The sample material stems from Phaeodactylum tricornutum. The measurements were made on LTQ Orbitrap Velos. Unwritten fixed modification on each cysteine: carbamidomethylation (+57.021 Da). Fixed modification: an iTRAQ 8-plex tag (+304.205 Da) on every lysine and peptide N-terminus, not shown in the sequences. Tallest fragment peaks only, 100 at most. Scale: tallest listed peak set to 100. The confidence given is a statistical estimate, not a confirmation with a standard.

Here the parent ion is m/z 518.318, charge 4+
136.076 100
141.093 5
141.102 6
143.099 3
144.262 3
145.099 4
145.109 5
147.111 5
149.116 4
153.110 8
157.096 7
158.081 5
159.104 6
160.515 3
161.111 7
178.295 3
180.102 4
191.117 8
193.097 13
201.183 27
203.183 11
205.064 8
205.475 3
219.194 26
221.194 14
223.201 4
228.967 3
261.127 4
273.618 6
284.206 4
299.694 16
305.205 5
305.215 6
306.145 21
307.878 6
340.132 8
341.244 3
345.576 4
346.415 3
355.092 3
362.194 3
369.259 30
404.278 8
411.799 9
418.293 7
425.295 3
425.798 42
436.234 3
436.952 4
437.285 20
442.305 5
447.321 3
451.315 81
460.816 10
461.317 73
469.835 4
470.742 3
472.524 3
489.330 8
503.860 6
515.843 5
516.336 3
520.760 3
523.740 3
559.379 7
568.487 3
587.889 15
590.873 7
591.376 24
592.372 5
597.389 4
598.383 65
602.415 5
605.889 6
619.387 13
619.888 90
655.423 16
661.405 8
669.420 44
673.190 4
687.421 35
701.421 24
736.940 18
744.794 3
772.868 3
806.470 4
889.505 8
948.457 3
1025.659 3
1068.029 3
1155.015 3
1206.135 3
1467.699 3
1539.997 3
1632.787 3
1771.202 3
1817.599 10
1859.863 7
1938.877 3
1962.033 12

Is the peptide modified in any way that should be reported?
Yes. Modification entry: oxidation on M5.

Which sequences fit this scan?
1. KIALM[+15.9949]GYAFK: confident

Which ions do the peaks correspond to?
136.076 [Y immonium]; 619.888 [b6++]; 451.315 [y1]; 461.317 [b3++]; 598.383 [y2]; 669.420 [y3]; 425.798 [b2++]; 369.259 [b1++]; 591.376 [b5++]; 701.421 [b7++]; 736.940 [b8++]; 299.694 [y2++]; 205.064 [internal M[+15.9949]G]; 889.505 [y5]; 305.215 [cleaved tag]; 261.127 [internal LM[+15.9949]]

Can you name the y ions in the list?
y1, y2, y3 and y5.

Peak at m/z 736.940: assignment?
The peak at m/z 736.940 comes from b8++, that is, the first 8 residues (KIALMGYA), charge 2+.